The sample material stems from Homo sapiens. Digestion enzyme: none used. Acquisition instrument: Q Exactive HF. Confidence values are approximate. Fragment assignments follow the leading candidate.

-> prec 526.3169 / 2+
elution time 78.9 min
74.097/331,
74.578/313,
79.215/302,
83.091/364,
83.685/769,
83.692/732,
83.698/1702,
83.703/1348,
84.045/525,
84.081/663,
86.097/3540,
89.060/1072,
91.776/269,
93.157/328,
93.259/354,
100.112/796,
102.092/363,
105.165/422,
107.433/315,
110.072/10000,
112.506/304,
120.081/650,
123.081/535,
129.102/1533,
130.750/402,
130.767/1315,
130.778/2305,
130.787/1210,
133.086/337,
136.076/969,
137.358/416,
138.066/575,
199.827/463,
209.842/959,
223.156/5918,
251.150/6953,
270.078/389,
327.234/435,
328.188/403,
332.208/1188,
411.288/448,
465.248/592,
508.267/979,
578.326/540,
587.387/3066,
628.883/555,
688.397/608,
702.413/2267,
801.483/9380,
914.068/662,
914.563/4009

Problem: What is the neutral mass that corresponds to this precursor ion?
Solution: 1050.619 Da, found by subtracting 1.00728 from the m/z and multiplying the difference by 2.

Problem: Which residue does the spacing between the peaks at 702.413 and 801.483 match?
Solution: The match is valine (V): gap 99.070, residue mass 99.068.

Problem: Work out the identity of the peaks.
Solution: 587.387 y5 | 702.413 y6 | 801.483 y7 | 914.563 y8 | 251.150 b2 | 465.248 b4 | 578.326 b5 | 332.208 b3-H2O | 223.156 a2 | 328.188 internal-LVD | 86.097 imm L/I | 110.072 imm H

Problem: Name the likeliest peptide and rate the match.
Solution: HLVDIVRSL (99%)

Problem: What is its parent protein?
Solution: E3 ubiquitin-protein ligase RNF135 (RNF135, Q8IUD6), residues 144 to 152.